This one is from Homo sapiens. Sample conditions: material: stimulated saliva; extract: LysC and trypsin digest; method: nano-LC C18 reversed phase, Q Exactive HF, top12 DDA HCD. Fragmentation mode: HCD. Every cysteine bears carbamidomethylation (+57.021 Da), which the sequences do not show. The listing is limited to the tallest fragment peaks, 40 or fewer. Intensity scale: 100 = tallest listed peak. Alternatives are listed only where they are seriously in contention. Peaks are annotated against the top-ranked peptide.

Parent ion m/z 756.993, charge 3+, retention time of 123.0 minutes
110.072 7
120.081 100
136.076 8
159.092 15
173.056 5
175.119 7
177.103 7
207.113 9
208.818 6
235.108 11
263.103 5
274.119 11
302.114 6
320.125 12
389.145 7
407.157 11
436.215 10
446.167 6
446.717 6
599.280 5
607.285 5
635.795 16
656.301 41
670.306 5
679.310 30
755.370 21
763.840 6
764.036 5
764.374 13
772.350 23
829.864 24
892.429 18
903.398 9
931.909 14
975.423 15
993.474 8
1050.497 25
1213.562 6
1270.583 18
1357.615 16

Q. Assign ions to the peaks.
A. 120.081 Imm-F, 656.301 y6, 679.310 y13^2, 1050.497 y10, 829.864 y15^2, 772.350 y14^2, 755.370 y7, 1270.583 y12, 892.429 y8, 635.795 y12^2, 1357.615 y13, 975.423 y18^2, 159.092 Imm-W, 931.909 y17^2, 320.125 b3, 274.119 int WS, 235.108 int FS, 407.157 b4, 436.215 y4, 903.398 y16^2, 207.113 int FS-CO, 136.076 Imm-Y, 993.474 y9, 175.119 y1, 389.145 b4-H2O, 110.072 Imm-H, 446.717 y8^2, 1213.562 y11, 446.167 b5-H2O, 302.114 b3-H2O, 763.840 y14-NH3^2, 173.056 b2, 670.306 y13-H2O^2, 607.285 y11^2, 599.280 y5, 263.103 int DF

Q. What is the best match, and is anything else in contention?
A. {"GDFSGFDWSGYGTHVGYSSSR": 0.99}

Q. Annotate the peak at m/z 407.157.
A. It is b4 at m/z 407.157: the first 4 residues (GDFS), charge 1+.